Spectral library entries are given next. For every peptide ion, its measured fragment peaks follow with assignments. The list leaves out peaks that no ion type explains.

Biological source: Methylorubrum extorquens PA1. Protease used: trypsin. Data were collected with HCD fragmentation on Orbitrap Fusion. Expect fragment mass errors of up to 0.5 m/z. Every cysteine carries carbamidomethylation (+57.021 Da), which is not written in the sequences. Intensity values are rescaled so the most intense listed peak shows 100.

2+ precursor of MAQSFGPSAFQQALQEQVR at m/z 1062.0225
175.07 | 81 (y1 or a2);
274.23 | 21 (y2);
400.23 | 31 (b4-H2O);
402.25 | 76 (y3);
403.26 | 22 (y3 isotope);
418.23 | 31 (b4);
531.41 | 87 (y4);
532.42 | 21 (y4 isotope);
604.41 | 20 (b6-H2O);
659.48 | 100 (y5);
660.42 | 27 (y5 isotope);
751.75 | 73 (y13++);
772.57 | 54 (y6);
773.62 | 16 (y6 isotope);
780.30 | 68 (y14++);
843.54 | 50 (y7);
853.87 | 37 (y15++);
971.71 | 42 (y8);
972.63 | 20 (y8 isotope);
1099.64 | 38 (y9);
1100.71 | 25 (y9 isotope);
1246.77 | 38 (y10);
1501.87 | 40 (y13);
1502.89 | 35 (y13 isotope);
1559.03 | 37 (y14);
1559.95 | 32 (y14 isotope)
Match probability: 99%

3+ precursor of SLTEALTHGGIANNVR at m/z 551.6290
173.06 | 100 (a2);
201.09 | 44 (b2);
284.21 | 8 (b3-H2O);
302.22 | 18 (b3);
469.35 | 25 (y9++);
520.08 | 20 (y10++);
545.74 | 27 (prec-H2O+++);
573.31 | 15 (y5);
576.32 | 11 (y11++ or b12++);
603.07 | 8 (y12-H2O++);
612.09 | 61 (y12++);
667.52 | 11 (y13-H2O++);
676.41 | 18 (y13++);
727.21 | 99 (y14++);
743.53 | 9 (y7);
800.55 | 40 (y8);
937.63 | 23 (y9);
1038.69 | 13 (y10)
Match probability: 99%

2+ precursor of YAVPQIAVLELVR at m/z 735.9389
207.15 | 9 (a2);
235.09 | 86 (b2);
569.44 | 100 (y10++);
619.02 | 21 (y11++);
629.56 | 25 (y5);
630.49 | 11 (y5 isotope);
726.47 | 10 (b7-NH3);
728.66 | 25 (y6);
729.49 | 7 (y6 isotope);
799.69 | 35 (y7);
912.73 | 66 (y8);
913.65 | 20 (y8 isotope);
1040.82 | 18 (y9);
1137.82 | 38 (y10)
Match probability: 99%

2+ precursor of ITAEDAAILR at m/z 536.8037
175.21 | 13 (y1);
215.15 | 58 (b2);
268.28 | 18 (b3-H2O);
270.24 | 8 (y2-H2O);
288.21 | 18 (y2);
330.10 | 13 (y6++);
401.43 | 20 (y3);
472.44 | 23 (y4);
543.46 | 46 (y5);
601.41 | 14 (b6);
658.50 | 28 (y6);
787.58 | 54 (y7);
858.71 | 100 (y8);
859.67 | 23 (y8 isotope);
959.74 | 35 (y9)
Match probability: 99%